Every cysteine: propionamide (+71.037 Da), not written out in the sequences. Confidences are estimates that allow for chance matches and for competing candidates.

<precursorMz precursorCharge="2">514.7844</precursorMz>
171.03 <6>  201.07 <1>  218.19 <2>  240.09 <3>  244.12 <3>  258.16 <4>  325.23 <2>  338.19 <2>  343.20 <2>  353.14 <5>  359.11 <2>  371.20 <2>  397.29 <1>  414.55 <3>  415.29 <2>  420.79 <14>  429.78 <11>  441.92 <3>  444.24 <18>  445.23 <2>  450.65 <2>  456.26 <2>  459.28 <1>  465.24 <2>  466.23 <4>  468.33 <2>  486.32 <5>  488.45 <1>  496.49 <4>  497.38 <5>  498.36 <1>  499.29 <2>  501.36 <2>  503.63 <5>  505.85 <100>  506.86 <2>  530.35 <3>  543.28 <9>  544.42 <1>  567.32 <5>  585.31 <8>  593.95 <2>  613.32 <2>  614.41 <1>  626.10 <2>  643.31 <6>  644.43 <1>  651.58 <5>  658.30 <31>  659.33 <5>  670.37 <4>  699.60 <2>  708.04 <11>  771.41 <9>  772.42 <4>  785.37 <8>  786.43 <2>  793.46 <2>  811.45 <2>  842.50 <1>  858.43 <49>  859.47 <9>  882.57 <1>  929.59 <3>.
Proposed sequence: VASLDVPEAK
Match probability: 99%
Chemical formula: C45H77N11O16; Share of listed intensity explained: 74%; Stretches of unproven order: P7-E8, A9-K10
Fragment annotation: 171.03: b2, 240.09: b3-H2O, 258.16: b3, 353.14: b4-H2O, 371.20: b4, 420.79: y8-H2O++, 429.78: y8++, 444.24: y4, 445.23: y4 iso1, 468.33: b5-H2O, 486.32: b5, 505.85: prec-H2O++, 543.28: y5, 544.42: y5 iso1, 567.32: b6-H2O, 585.31: b6, 658.30: y6, 659.33: y6 iso1, 771.41: y7, 772.42: y7 iso1, 811.45: b8, 858.43: y8, 859.47: y8 iso1, 929.59: y9

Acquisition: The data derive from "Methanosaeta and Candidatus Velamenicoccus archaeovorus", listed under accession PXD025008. Recorded for this sample: run type: fraction series; organism: Methanosaeta and Candidatus Velamenicoccus archaeovorus (enrichment culture); material: cells; medium: methanogenic medium with limonene as carbon source; extract: 10 000 S pellet (10kS cells); fraction: gel slice 04. The protein sample was treated with trypsin for digestion. The spectra come from LTQ Orbitrap Velos, and fragmentation was by CID. The fragment scans are low resolution (about ±0.5 m/z).